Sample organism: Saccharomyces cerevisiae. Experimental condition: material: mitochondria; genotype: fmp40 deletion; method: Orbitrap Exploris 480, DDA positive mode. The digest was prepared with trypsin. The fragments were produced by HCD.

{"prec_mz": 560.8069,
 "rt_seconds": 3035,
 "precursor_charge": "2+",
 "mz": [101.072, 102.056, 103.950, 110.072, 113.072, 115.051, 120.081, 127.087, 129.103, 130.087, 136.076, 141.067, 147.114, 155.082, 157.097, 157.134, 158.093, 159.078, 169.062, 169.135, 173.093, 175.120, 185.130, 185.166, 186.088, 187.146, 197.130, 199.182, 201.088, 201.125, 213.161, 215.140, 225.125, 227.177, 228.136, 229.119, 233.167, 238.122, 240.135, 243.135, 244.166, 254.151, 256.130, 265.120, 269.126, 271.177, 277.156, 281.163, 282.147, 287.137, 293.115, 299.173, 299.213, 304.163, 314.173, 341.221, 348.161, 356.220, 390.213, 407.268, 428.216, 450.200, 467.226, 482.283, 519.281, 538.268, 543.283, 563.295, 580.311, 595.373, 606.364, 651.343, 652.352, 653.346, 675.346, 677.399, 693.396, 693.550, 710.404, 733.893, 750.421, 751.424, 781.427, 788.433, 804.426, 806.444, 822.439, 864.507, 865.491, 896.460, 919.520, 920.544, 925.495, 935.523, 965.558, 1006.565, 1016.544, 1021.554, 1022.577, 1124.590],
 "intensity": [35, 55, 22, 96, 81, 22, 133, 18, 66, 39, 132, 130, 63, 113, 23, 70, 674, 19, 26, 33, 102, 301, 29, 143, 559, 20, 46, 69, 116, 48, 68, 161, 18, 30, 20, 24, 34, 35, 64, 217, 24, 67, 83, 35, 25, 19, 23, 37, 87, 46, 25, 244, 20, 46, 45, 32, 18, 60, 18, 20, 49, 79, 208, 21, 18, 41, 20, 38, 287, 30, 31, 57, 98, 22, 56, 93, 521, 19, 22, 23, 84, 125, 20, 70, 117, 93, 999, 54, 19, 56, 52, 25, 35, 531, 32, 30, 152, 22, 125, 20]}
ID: NAIELIYER (high)
Theoretical neutral mass: 1119.5924 Da; Precursor mass error: +6.1 ppm; Explained intensity: 63%; Cleavages seen: 8 of 8; Observed mass: 1119.599 Da
Peaks accounted for: {"102.06": "imm E", "136.08": "imm Y", "157.13": "int. AI-CO", "158.09": "a(2)", "169.06": "b(2)-NH3", "175.12": "y(1)", "185.13": "int. AI", "186.09": "b(2)", "199.18": "int. LI-CO", "215.14": "int. IE-CO", "225.13": "int. IE-H2O", "227.18": "int. LI", "243.14": "int. IE", "265.12": "int. YE-CO", "271.18": "a(3)", "277.16": "int. IY", "281.16": "b(3)-H2O", "282.15": "b(3)-NH3", "287.14": "y(2)-NH3", "293.12": "int. YE", "299.17": "b(3)", "304.16": "y(2)", "314.17": "int. AIE", "356.22": "int. IEL", "428.22": "b(4)", "450.20": "y(3)-NH3", "467.23": "y(3)", "519.28": "int. ELIY", "580.31": "y(4)", "693.40": "y(5)", "804.43": "y(6)-H2O", "822.44": "y(6)", "935.52": "y(7)", "1006.57": "y(8)"}